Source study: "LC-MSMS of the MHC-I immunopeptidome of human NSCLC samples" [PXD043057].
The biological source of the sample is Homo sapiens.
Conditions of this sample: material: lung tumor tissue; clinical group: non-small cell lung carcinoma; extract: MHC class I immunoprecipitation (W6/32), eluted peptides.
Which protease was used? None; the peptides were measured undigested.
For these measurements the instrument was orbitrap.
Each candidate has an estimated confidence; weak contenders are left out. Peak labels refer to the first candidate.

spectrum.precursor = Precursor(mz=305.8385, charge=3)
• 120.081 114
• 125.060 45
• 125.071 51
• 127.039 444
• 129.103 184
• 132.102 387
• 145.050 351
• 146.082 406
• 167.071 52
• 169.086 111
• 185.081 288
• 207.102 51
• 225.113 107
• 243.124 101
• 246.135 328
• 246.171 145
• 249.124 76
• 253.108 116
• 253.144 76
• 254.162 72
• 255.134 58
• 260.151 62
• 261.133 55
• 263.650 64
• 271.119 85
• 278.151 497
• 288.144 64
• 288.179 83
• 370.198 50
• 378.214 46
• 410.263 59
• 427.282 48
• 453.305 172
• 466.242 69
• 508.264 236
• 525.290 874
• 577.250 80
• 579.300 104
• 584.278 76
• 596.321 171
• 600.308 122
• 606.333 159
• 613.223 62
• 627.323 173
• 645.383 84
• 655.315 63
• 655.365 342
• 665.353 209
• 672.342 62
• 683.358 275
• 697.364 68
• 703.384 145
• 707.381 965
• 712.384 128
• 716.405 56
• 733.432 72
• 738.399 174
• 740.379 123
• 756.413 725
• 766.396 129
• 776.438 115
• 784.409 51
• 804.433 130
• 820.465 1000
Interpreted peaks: 132.102 [y1]; 254.162 [b2]; 410.263 [b3]; 525.290 [b4]; 683.358 [b6]; 784.409 [b7]; 508.264 [b4-NH3]; 579.300 [b5-NH3]; 665.353 [b6-H2O]; 766.396 [b7-H2O]; 655.365 [a6]; 756.413 [a7]
Match: RPRDASTL, probability 0.99
Monoisotopic mass: 914.4934 Da; Error: +0.3 ppm; Backbone bonds with an ion: 5 of 7; Protein: Dual E2 ubiquitin-conjugating enzyme/E3 ubiquitin-protein ligase BIRC6 (BIRC6, Q9NR09); Organism: Homo sapiens; Precursor neutral mass: 914.494 Da